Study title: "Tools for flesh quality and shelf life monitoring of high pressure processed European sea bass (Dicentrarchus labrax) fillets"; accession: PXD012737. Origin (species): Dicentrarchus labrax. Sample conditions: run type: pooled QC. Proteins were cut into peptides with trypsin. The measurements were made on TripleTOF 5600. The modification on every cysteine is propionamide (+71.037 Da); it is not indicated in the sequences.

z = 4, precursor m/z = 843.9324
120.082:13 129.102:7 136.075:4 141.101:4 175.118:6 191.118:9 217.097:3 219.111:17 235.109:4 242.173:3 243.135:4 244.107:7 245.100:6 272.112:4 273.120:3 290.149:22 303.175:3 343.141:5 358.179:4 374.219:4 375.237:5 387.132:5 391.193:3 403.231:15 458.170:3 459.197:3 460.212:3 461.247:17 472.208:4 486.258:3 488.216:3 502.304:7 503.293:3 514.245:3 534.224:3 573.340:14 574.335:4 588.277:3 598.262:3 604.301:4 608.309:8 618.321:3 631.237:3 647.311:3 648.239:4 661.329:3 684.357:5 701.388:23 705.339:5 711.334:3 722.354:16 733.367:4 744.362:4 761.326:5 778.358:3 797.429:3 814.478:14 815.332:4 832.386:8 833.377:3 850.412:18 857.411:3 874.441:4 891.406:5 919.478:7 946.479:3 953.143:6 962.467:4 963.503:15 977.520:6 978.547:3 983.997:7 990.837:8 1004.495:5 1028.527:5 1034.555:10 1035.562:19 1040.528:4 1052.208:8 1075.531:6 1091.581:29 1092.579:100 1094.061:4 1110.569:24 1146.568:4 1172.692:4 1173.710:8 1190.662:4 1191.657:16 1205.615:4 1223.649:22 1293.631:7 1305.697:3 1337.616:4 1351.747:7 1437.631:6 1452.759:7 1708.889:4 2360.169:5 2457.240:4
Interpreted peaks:
175.118: y1 +R
303.175: y3 +GA
374.219: y4 +A
461.247: y5 +S
608.309: y6 +F
722.354: y7 +N
850.412: y8 +Q
963.503: y9 +L
1110.569: y10 +F
1223.649: y11 +L
1351.747: y12 +K
797.429: y14++ +EL
1708.889: y15 +D
919.478: y16++ +E
983.997: y17++ +E
1040.528: y18++ +I
953.143: y25+++
990.837: y26+++ +I
1028.527: y27+++ +I
1052.208: y28+++ +A
219.111: b2 +AF
290.149: b3 +A
403.231: b4 +I
874.441: b8
1146.568: b11 +KSG
1293.631: b12 +F
1075.531: b19++
1205.615: b21++ +LF
705.339: y7-NH3
833.377: y8-NH3
946.479: y9-NH3
1092.579: y10-H2O
857.411: b8-NH3
191.118: a2
375.237: a4
217.097: internal FS-H2O
235.109: internal FS
243.135: internal IE
502.304: internal LFLQ
120.082: F immonium
Possible sequences:
- AFAIIDQDKSGFIEEDELKLFLQNFSAGAR (0.99)
Calculated mass: 3371.7038 Da | Precursor mass error: -1.0 ppm | Share of listed intensity explained: 56% | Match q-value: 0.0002 | Protein's organism: Dicentrarchus labrax | Order not fixed by the main ion series: A1-F2, D6-D8, K9-G11, E17-L18, G28-A29
Probable second peptide in the scan: APCDFNLKDFNVGGYIQAVLDR/3 at m/z 842.75, with b3 343.141, b4 458.170, y6 701.388, y7 814.478, y9 1034.555, y10 1091.581